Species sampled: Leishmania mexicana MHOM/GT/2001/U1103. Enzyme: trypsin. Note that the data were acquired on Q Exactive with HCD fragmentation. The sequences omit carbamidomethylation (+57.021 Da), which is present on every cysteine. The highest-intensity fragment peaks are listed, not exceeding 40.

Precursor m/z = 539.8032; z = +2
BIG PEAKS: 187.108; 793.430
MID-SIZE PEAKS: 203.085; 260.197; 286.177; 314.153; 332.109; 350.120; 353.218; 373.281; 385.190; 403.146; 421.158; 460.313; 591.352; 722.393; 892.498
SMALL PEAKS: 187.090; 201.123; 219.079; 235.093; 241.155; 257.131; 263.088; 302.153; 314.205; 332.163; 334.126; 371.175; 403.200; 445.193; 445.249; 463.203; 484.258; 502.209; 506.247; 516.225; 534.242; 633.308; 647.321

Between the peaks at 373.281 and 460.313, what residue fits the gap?
Difference 87.032, in line with serine (S) (residue mass 87.032).

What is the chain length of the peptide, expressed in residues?
Number of residues: 10.

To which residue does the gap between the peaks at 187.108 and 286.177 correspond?
With a residue mass of 99.068, valine (V) matches the gap of 99.069.

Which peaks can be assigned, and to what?
260.197 (y2), 373.281 (y3), 460.313 (y4), 591.352 (y5), 722.393 (y6), 793.430 (y7), 892.498 (y8), 187.108 (b2), 286.177 (b3), 201.123 (int(SL)), 203.085 (int(AM)), 219.079 (int(MS)), 235.093 (int(MM-CO)), 263.088 (int(MM)), 302.153 (int(VAM)), 314.153 (int(MSL-H2O)), 314.205 (int(SLL)), 332.109 (int(MMS-H2O)), 332.163 (int(MSL)), 334.126 (int(AMM)), 350.120 (int(MMS)), 421.158 (int(AMMS)), 445.249 (int(MSLL)), 463.203 (int(MMSL))

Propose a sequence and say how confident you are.
1. SVVAMMSLLK - 99%

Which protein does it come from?
Putative 60S ribosomal protein L17 (LMXM_24_0040, E9AWJ4), residues 87 to 96.

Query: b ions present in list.
b2 and b3.

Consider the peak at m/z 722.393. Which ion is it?
The peak at m/z 722.393 is y6: the last 6 residues (MMSLLK), charge 1+.

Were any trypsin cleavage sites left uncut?
No, none.